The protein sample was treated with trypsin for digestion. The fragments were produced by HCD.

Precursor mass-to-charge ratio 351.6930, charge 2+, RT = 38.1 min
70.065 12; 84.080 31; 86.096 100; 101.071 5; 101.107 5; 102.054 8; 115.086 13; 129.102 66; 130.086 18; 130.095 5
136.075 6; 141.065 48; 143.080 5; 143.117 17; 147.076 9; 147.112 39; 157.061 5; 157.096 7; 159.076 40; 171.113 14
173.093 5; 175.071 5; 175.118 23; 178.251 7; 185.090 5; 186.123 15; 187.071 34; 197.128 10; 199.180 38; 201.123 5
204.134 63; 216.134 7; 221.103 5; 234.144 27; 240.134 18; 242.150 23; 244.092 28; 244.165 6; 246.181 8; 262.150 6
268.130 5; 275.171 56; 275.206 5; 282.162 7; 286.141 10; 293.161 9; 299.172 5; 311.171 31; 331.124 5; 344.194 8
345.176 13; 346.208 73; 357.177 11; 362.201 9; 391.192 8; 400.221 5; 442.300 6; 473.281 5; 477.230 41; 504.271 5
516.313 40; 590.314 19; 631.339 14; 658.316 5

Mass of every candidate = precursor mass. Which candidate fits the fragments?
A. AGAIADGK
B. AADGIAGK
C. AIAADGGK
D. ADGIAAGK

D, peptide ADGIAAGK.

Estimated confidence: firm
Peaks accounted for:
immonium K-NH3	84.080
immonium L/I	86.096
immonium K	101.107
int(AA-CO)	115.086
y1-H2O	129.102
y1-NH3	130.086
int(AA)	143.080
int(GI-CO)	143.117
y1	147.112
a2	159.076
int(GI)	171.113
y2-H2O	186.123
b2	187.071
y2	204.134
int(GIA)	242.150
b3	244.092
y3	275.171
int(DGI)	286.141
y4	346.208
b4	357.177
y6	516.313
y7	631.339